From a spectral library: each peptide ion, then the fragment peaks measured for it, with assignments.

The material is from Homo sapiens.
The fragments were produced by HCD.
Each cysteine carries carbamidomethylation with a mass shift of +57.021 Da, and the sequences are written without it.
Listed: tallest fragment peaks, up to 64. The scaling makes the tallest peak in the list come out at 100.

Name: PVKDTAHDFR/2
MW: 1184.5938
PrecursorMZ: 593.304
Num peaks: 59
129.102 37
130.087 2
136.076 2
142.790 1
144.205 1
147.113 3
153.339 1
159.924 1
169.133 54 a_2
170.511 1
175.119 8 y_1
197.129 14 b_2
212.264 2
226.119 2
228.171 4 int. VK
232.062 10
239.095 4
244.127 2 int. KD
246.181 9
285.010 10
287.823 2
299.062 4
305.160 2 y_2-17
322.187 100 y_2
325.221 3 b_3
344.102 2
355.070 30
358.210 2
361.209 2
371.193 4
374.184 3
437.216 3 y_3
440.249 7 b_4
442.149 2
486.238 3 y_8-18^2
495.243 51 y_8^2
497.307 3
531.700 2
544.780 14 y_9^2
565.313 7
574.271 10 y_4
584.297 3 prec-18^2
611.303 4
645.316 13 y_5
668.299 12
669.314 3
746.356 32 y_6
767.372 4
829.431 3
837.193 2
843.385 3 y_7-18
861.385 59 y_7
864.427 22 b_8
937.373 3
938.392 8
971.463 3 y_8-18
989.477 52 y_8
1071.481 3
1088.554 9 y_9
Confidence: very strong, 99%

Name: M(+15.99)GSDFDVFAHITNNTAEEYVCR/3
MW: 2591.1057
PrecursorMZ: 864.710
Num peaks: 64
185.128 9
201.122 6
205.064 96 b_2
209.103 7 int. AH
223.154 17 int. HI-28
228.098 19 b_3-64
235.106 5 int. DF-28
243.132 7
251.149 7 int. HI
252.178 7
263.103 16 int. DF
274.122 5
284.195 5
292.095 14 b_3
318.123 9 y_2-17
322.186 8 int. AHI
325.115 5
332.126 5
335.149 25 y_2
343.123 17 b_4-64
356.170 23 int. FAH
362.169 6 int. FDV
378.130 8 int. DFD
389.109 5 b_4-18
406.987 5
407.123 26 b_4
412.102 7
434.217 19 y_3
445.131 6
447.154 5
477.198 5 int. DFDV
490.194 5 b_5-64
525.242 4
568.327 6
597.279 34 y_4
704.290 8 b_7-64
717.335 7
726.324 40 y_5
745.386 5
851.350 7 b_8-64
855.362 50 y_6
887.462 6
912.560 5
922.390 6 b_9-64
924.382 5
926.402 66 y_7
969.573 8
988.512 5
1027.460 29 y_8
1124.448 7
1141.500 22 y_9
1219.541 5
1255.540 28 y_10
1338.561 7 y_11-18
1339.594 11
1340.534 8
1356.576 100 y_11
1452.644 7 y_12-17
1469.660 47 y_12
1471.688 6
1606.726 8 y_13
1607.729 15 y_13 isotope
1678.786 6
2590.969 7
Confidence: very strong, 99%